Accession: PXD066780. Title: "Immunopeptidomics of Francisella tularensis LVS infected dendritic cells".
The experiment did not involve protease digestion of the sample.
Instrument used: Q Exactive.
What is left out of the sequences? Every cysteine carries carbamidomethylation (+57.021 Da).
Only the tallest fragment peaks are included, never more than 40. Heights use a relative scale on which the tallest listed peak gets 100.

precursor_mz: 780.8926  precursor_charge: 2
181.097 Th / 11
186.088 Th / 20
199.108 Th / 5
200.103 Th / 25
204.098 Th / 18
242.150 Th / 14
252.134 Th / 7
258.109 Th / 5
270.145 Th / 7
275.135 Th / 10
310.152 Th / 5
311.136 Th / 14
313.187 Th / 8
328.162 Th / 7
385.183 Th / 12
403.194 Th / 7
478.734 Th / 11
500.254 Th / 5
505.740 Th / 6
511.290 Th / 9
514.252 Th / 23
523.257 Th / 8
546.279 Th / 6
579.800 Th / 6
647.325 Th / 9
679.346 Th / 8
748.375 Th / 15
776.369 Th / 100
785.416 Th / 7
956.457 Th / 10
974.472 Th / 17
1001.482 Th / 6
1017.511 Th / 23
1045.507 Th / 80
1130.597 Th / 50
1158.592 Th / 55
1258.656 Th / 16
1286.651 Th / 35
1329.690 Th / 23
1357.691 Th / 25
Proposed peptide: RQNFTEPTAIQAQG (prob. 99%)
Modifications: none | Molecular formula: C66H105N21O23 | Monoisotopic mass: 1559.7692 Da | Cleavages seen: 8 of 13 | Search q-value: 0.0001
Fragment assignments: internal PT-H2O = 181.097 | y2-H2O = 186.088 | internal PT = 199.108 | internal QA = 200.103 | y2 = 204.098 | internal IQ = 242.150 | internal PTA-H2O = 252.134 | y3-NH3 = 258.109 | internal PTA = 270.145 | y3 = 275.135 | internal AIQ = 313.187 | internal QAQ = 328.162 | y4-H2O = 385.183 | y4 = 403.194 | b8-H2O 2+ = 478.734 | internal PTAIQ = 511.290 | b9-H2O 2+ = 514.252 | b9 2+ = 523.257 | b4 = 546.279 | b10 2+ = 579.800 | b5 = 647.325 | b12 2+ = 679.346 | a6 = 748.375 | b6 = 776.369 | y8 = 785.416 | b8-H2O = 956.457 | b8 = 974.472 | a9 = 1017.511 | b9 = 1045.507 | a10 = 1130.597 | b10 = 1158.592 | a11 = 1258.656 | b11 = 1286.651 | a12 = 1329.690 | b12 = 1357.691